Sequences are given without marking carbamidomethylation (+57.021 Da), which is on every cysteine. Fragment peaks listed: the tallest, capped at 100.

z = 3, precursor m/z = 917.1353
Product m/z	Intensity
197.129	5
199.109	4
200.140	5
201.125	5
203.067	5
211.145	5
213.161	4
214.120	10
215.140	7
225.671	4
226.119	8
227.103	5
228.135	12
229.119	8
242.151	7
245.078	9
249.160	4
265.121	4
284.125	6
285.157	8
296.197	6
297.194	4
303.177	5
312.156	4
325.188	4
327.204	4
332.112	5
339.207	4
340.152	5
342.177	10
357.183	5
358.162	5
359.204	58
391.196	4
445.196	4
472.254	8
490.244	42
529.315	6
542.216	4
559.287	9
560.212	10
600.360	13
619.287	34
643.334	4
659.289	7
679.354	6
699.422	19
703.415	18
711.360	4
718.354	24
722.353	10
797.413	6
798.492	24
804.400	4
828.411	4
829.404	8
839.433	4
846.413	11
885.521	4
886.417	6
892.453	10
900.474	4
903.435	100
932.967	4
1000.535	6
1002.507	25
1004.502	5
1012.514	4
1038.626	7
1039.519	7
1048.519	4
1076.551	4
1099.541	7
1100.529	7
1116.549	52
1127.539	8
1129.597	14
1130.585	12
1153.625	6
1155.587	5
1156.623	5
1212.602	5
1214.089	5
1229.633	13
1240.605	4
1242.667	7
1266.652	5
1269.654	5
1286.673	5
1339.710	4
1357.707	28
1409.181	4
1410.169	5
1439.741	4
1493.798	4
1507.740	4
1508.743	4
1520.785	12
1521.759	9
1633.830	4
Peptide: KTLWAVVSDELDYINVGQVEMPSR (0.99)
Formula: C122H193N31O39S | Calculated monoisotopic mass: 2748.3793 Da | Error: +1.7 ppm | Bonds covered: 18 of 23 | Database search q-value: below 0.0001 | Protein match: Energy-dependent translational throttle protein EttA (ettA, A0ABY6I5B5) | Position in protein: 400-423 | Organism: Streptomyces peucetius | Measured neutral mass: 2748.384 Da | Residues the ladder does not order: K1-W4, P22-R24
Interpreted peaks:
* 359.204 = y3
* 490.244 = y4
* 619.287 = y5
* 718.354 = y6
* 846.413 = y7
* 903.435 = y8
* 1002.507 = y9
* 1116.549 = y10
* 1229.633 = y11
* 1507.740 = y13
* 529.315 = b4
* 600.360 = b5
* 699.422 = b6
* 798.492 = b7
* 885.521 = b8
* 1000.535 = b9
* 1129.597 = b10
* 1242.667 = b11
* 1357.707 = b12
* 679.354 = b12^2
* 1520.785 = b13
* 1633.830 = b14
* 1130.585 = b20^2
* 342.177 = y3-17
* 828.411 = y7-18
* 886.417 = y8-17
* 1099.541 = y10-17
* 1212.602 = y11-17
* 1339.710 = b12-18
* 197.129 = int TL-18
* 200.140 = int IN-28
* 201.125 = int LD-28
* 203.067 = int SD
* 214.120 = int NV
* 215.140 = int TL
* 228.135 = int IN
* 229.119 = int LD
* 245.078 = int DE
* 285.157 = int VGQ
* 327.204 = int INV
* 332.112 = int SDE
* 340.152 = int DEL-18
* 358.162 = int DEL
* 391.196 = int YIN
* 445.196 = int SDEL
* 472.254 = int TLWA
* 1508.743 = y13 iso1

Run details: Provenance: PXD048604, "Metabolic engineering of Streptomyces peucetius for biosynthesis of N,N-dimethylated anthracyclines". Sampled organism(s): Streptomyces peucetius subsp. caesius. Protein digestion was performed with trypsin. Setup: Q Exactive HF, HCD.